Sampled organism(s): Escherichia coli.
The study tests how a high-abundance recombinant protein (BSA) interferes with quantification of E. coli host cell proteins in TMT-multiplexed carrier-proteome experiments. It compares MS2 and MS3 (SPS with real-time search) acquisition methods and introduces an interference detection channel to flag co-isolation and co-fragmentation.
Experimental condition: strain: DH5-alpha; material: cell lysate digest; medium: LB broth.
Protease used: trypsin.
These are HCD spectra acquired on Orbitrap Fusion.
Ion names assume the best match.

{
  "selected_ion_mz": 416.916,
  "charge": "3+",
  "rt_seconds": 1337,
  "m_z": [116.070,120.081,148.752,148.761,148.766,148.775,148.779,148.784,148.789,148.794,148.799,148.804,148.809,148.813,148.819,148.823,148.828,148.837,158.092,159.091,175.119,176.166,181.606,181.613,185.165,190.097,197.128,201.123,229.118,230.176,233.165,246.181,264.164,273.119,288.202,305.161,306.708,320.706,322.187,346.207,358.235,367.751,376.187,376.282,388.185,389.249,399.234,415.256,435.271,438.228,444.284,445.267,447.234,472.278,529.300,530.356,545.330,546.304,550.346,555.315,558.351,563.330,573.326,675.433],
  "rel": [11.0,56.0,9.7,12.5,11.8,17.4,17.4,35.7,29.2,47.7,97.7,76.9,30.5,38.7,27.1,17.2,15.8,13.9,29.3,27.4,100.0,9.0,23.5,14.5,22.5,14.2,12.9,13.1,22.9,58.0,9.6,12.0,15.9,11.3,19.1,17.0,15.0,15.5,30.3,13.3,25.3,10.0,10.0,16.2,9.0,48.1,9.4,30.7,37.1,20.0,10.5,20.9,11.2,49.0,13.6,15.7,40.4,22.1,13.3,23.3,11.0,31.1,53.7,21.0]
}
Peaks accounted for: 175.12 y1, 322.19 y2, 435.27 y3, 563.33 y4, 358.24 b1, 415.26 b2, 472.28 b3, 573.33 b4, 158.09 y1-NH3, 305.16 y2-NH3, 546.30 y4-NH3, 555.32 b4-H2O, 444.28 a3, 545.33 a4, 120.08 F immonium
Best candidate: (tmt)-QGGTLQLFR (0.99)
PTMs: a TMT 6/10/11-plex tag on the N-terminus
Molecular formula: C53[13C]4H94N15[15N]O15
Theoretical neutral mass: 1247.7189 Da
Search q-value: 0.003
From protein: D-amino acid dehydrogenase (dadA, P0A6J7)
Residues: 134-142
Organism: Escherichia coli
Order taken from the database: none